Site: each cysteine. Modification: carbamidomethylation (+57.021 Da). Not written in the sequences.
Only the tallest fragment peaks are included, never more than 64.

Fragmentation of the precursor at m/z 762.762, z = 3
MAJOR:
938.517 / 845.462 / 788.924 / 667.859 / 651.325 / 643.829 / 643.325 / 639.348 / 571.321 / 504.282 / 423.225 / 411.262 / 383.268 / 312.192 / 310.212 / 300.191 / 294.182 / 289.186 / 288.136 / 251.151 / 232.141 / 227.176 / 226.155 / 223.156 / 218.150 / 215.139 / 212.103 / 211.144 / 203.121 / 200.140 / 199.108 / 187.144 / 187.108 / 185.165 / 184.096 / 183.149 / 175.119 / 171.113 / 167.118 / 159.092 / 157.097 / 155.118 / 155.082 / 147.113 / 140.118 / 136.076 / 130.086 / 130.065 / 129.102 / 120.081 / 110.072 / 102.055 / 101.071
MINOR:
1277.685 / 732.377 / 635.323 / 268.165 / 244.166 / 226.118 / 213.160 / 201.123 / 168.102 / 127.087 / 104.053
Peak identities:
ion	m/z
y1 +K	147.11
y2 +A	218.15
y3 +A	289.19
y12	1277.69
y12 2+	639.35
y13 2+ +G	667.86
y14 2+ +E	732.38
y15 2+ +L	788.92
y16 2+ +L	845.46
y18 2+ +SV	938.52
b2 +TP	199.11
b3 +L	312.19
b4 +V	411.26
y1-H2O	129.10
y1-NH3	130.09
y2-H2O	200.14
y2-NH3	201.12
b3-H2O	294.18
a2	171.11
a4	383.27
LVS internal	300.19
PLV internal	310.21
imm E	102.06
imm H	110.07
Peptide call: TPLVSVLLEGPPHSGK[Succinyl]TALAAK, probability 99%
Modified residues: succinylation on K16
Formula: C103H172N26O32
Calculated mass: 2285.2631 Da
Share of listed intensity explained: 47%
Bonds covered: 11 of 21
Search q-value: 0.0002
Protein match: Vesicle-fusing ATPase (Nsf, P46460)
Position in protein: 534-555
Organism: Mus musculus
Order not shown by the fragments: T1-P2, S5-V6, P11-L19

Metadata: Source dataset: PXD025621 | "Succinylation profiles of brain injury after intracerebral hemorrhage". Biological source: Mus musculus. Sample conditions: strain: C57BL/6; material: brain tissue; treatment: sham (saline injection); time: 3 days after surgery; extract: succinyllysine-enriched peptides. Enzyme: trypsin. Precursors were fragmented using HCD; instrument: Q Exactive HF.